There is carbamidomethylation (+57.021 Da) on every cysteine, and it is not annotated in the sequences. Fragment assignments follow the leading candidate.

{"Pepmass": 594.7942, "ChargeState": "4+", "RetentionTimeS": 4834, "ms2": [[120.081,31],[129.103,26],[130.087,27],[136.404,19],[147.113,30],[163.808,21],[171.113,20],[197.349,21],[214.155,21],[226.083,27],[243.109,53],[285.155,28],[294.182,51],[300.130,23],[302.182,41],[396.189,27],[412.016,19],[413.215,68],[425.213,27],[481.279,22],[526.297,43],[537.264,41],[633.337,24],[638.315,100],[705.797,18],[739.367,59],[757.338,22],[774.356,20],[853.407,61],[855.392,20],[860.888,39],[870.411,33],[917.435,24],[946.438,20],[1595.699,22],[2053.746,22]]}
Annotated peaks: {"120.081": "imm(F)", "129.103": "y1-H2O+", "130.087": "y1-NH3+", "147.113": "y1+", "171.113": "b2+", "243.109": "internal NQ", "285.155": "b3+", "294.182": "y2+", "300.130": "internal GNQ", "396.189": "b4-NH3+", "413.215": "b4+", "425.213": "internal SSIH", "526.297": "b5+", "537.264": "y4+", "638.315": "y5+", "739.367": "y6+", "853.407": "y7+", "860.888": "y15-NH3++", "917.435": "y16-NH3++"}
Best match: LGNQIISSIHSNMQNTTDQFK (99%)
Chemical formula: C100H162N30O35S
Monoisotopic mass: 2375.1540 Da
Mass error: -2.6 ppm
Source protein: E3 SUMO-protein ligase RanBP2-like (LOC113492734, A0A7E5VD10)
Protein positions: 865-885
Neutral mass: 2375.148 Da
Residues whose order the peaks leave open: L1-G2, I6-Q14, D18-Q19

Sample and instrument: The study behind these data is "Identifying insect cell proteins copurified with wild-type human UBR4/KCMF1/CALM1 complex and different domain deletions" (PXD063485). This sample is of Trichoplusia ni origin. Digest: trypsin. Note that the data were acquired on Orbitrap Exploris 480 with HCD fragmentation.